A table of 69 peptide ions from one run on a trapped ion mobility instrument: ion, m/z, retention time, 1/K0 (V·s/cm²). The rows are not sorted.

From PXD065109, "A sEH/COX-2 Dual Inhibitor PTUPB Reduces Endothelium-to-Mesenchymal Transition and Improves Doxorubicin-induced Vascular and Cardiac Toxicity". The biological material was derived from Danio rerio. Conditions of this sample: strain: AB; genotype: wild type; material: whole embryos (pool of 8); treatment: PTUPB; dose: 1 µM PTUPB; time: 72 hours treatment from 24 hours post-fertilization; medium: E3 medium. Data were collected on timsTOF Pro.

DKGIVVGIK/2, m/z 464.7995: 28.8 min, 1/K0 0.802
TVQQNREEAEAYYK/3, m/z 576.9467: 23.1 min, 1/K0 0.821
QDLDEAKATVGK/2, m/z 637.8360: 22.5 min, 1/K0 0.921
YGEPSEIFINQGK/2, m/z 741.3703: 56.1 min, 1/K0 0.958
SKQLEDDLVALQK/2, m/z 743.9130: 67.6 min, 1/K0 0.982
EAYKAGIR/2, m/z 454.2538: 19.3 min, 1/K0 0.779
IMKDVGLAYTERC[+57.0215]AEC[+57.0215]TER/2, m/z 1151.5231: 54.4 min, 1/K0 1.177
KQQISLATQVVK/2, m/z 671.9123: 30.9 min, 1/K0 0.929
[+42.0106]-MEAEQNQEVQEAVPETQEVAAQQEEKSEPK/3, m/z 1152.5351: 45.6 min, 1/K0 1.103
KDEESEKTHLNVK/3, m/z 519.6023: 18.4 min, 1/K0 0.779
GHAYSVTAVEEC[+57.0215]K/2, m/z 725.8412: 25.4 min, 1/K0 0.956
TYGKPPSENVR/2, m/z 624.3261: 20.5 min, 1/K0 0.877
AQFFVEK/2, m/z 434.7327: 30.8 min, 1/K0 0.740
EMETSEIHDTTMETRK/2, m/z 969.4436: 24.5 min, 1/K0 1.143
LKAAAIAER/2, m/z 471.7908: 22.3 min, 1/K0 0.805
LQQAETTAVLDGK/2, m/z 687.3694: 46.5 min, 1/K0 0.923
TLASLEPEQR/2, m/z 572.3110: 28.8 min, 1/K0 0.847
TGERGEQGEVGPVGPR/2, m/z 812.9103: 22.7 min, 1/K0 0.991
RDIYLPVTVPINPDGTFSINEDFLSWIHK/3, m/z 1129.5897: 68.6 min, 1/K0 1.084
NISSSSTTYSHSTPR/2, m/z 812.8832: 21.0 min, 1/K0 1.057
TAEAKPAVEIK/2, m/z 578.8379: 23.4 min, 1/K0 0.897
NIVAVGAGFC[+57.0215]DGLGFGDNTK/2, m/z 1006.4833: 65.1 min, 1/K0 1.125
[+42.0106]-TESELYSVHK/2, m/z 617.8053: 44.7 min, 1/K0 0.890
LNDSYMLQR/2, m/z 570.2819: 30.9 min, 1/K0 0.871
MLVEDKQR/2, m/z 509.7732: 20.0 min, 1/K0 0.848
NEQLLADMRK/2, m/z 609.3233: 28.9 min, 1/K0 0.890
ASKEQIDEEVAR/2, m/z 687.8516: 22.2 min, 1/K0 0.933
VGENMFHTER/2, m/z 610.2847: 26.5 min, 1/K0 0.928
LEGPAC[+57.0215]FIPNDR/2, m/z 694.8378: 57.9 min, 1/K0 0.917
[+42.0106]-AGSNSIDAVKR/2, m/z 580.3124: 24.3 min, 1/K0 0.885
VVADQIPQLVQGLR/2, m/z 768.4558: 66.7 min, 1/K0 1.002
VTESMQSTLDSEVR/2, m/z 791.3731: 48.4 min, 1/K0 0.986
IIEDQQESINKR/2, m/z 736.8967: 21.9 min, 1/K0 0.978
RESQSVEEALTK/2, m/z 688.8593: 24.6 min, 1/K0 0.923
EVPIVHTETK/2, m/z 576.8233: 24.4 min, 1/K0 0.864
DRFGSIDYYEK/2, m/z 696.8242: 61.4 min, 1/K0 0.943
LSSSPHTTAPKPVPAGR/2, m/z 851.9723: 21.7 min, 1/K0 1.078
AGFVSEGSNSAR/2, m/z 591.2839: 22.6 min, 1/K0 0.862
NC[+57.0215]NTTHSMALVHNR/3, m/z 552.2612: 21.7 min, 1/K0 0.815
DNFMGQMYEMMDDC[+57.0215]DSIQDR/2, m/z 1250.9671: 65.1 min, 1/K0 1.224
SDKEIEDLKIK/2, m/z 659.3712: 27.7 min, 1/K0 0.934
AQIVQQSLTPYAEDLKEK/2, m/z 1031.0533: 64.3 min, 1/K0 1.173
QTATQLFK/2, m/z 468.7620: 29.2 min, 1/K0 0.803
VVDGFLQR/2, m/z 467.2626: 32.8 min, 1/K0 0.783
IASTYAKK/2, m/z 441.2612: 16.0 min, 1/K0 0.773
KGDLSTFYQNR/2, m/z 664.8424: 28.7 min, 1/K0 0.925
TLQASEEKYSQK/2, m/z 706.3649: 20.5 min, 1/K0 0.982
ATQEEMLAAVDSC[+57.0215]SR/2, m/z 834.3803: 50.7 min, 1/K0 1.013
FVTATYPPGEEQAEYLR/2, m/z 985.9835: 56.8 min, 1/K0 1.124
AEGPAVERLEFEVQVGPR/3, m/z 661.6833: 67.8 min, 1/K0 0.814
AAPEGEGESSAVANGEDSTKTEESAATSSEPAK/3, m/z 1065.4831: 44.8 min, 1/K0 1.040
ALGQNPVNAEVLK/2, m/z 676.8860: 55.0 min, 1/K0 0.942
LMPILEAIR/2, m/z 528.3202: 68.1 min, 1/K0 0.838
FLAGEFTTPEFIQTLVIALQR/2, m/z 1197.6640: 68.8 min, 1/K0 1.279
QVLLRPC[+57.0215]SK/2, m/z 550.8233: 24.3 min, 1/K0 0.842
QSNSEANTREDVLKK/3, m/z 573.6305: 19.9 min, 1/K0 0.795
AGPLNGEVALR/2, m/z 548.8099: 55.6 min, 1/K0 0.842
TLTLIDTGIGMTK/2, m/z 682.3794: 67.3 min, 1/K0 0.941
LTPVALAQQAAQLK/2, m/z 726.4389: 63.9 min, 1/K0 1.052
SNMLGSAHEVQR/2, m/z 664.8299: 23.5 min, 1/K0 0.967
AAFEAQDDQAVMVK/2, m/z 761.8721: 50.4 min, 1/K0 1.003
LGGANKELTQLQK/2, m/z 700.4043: 27.2 min, 1/K0 0.994
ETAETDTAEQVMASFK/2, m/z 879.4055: 58.1 min, 1/K0 1.058
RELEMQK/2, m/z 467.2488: 18.9 min, 1/K0 0.782
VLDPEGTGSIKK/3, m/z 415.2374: 24.0 min, 1/K0 0.743
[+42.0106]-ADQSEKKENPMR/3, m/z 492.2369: 19.3 min, 1/K0 0.754
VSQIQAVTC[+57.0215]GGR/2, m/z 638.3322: 26.2 min, 1/K0 0.880
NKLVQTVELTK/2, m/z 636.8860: 31.3 min, 1/K0 0.904
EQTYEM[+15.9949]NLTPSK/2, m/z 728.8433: 25.5 min, 1/K0 0.951